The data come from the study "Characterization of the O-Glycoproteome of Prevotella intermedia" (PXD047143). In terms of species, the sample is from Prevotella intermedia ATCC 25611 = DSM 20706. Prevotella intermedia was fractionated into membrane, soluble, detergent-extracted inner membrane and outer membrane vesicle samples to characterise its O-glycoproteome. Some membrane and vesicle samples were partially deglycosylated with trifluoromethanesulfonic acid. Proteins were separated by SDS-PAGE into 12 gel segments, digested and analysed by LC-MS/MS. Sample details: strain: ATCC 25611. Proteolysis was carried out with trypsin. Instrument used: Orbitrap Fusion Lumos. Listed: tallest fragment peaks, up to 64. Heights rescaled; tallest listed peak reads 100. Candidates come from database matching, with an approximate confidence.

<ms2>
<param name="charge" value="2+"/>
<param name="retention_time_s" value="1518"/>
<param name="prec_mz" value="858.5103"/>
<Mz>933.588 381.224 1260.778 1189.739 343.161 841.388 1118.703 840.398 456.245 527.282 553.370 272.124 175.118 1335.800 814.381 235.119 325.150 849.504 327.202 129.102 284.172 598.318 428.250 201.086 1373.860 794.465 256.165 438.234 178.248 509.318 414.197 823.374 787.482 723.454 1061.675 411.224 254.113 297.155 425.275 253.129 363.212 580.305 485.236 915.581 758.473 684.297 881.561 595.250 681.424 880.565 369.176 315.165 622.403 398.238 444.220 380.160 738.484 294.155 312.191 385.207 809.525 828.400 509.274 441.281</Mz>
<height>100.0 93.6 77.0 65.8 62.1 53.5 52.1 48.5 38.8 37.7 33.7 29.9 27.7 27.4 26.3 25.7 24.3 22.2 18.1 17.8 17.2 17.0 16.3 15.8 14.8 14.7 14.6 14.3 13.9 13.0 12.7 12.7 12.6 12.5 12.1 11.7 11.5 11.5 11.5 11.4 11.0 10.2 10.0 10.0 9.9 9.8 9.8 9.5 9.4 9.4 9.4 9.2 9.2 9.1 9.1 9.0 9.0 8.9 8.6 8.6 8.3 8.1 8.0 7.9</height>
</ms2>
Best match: EAAALAAGKPLTLKPHK (0.99)
Elemental formula: C78H134N22O21
Calculated monoisotopic mass: 1715.0094 Da
Precursor error: -1.9 ppm
Share of listed intensity explained: 71%
Bond coverage: 13 of 16
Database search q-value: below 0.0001
Observed mass: 1715.006 Da
Residues whose order the peaks leave open: E1-A2, P10-L11, H16-K17
Fragment ions:
y2 284.172
y3 381.224
y4 509.318
y5 622.403
y6 723.454
y8 933.588
y9 1061.675
y10 1118.703
y11 1189.739
y12 1260.778
y13 1373.860
y15++ 758.473
b2 201.086
b3 272.124
b4 343.161
b5 456.245
b6 527.282
b7 598.318
b14 1335.800
y1-H2O 129.102
y3-H2O 363.212
y8-H2O 915.581
b3-H2O 254.113
b4-H2O 325.150
b5-H2O 438.234
b6-H2O 509.274
b7-H2O 580.305
a4 315.165
a5 428.250
p-H2O++ 849.504
internal-PH 235.119
internal-AAL 256.165
internal-PLT 312.191
internal-AAAL 327.202
internal-PLTL 425.275
internal-PLTLK 553.370